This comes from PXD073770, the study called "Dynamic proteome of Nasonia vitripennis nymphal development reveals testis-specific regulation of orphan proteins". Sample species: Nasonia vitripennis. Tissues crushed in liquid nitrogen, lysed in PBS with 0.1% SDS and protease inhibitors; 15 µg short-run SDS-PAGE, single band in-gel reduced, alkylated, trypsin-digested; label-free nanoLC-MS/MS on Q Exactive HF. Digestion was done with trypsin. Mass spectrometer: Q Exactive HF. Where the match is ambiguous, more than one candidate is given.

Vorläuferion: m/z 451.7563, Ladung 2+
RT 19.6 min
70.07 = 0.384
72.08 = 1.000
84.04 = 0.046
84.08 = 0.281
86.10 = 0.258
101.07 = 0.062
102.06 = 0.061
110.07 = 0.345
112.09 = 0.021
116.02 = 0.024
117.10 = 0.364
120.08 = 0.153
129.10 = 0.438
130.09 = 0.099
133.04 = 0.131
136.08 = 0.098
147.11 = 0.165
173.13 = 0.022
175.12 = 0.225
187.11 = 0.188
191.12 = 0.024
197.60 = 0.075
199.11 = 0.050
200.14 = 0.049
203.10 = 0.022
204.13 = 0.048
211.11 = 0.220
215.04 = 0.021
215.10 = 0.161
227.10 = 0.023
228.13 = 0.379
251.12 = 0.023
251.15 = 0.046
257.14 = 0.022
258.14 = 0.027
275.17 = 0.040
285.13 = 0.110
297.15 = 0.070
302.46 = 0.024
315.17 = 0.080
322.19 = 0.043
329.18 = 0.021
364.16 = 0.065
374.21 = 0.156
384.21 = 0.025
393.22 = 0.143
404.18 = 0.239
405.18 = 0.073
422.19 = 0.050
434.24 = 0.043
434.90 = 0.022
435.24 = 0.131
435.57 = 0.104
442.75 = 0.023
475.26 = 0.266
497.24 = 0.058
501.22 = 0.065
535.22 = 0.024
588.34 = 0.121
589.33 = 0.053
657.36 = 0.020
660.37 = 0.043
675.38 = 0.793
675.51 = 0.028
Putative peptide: VQSLTGAAR (99%)
Modifications: none
Calculated mass: 901.4981 Da
Error: -0.1 ppm
Bond coverage: 6 of 8
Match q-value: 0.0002
Order taken from the database: V1-Q2, G6-A7
Labelled peaks:
  72.08 imm(V)
  675.38 y7
  228.13 b2
  475.26 y5
  86.10 imm(L/I)
  175.12 y1
  211.11 b2-NH3
  374.21 y4
  393.22 y8-H2O++
  315.17 b3
  297.15 b3-H2O
  101.07 imm(Q)
  200.14 a2
  84.04 imm(Q-NH3)
  442.75 parent-H2O++
  329.18 y7-H2O++
  112.09 imm(R-NH3)
  657.36 b7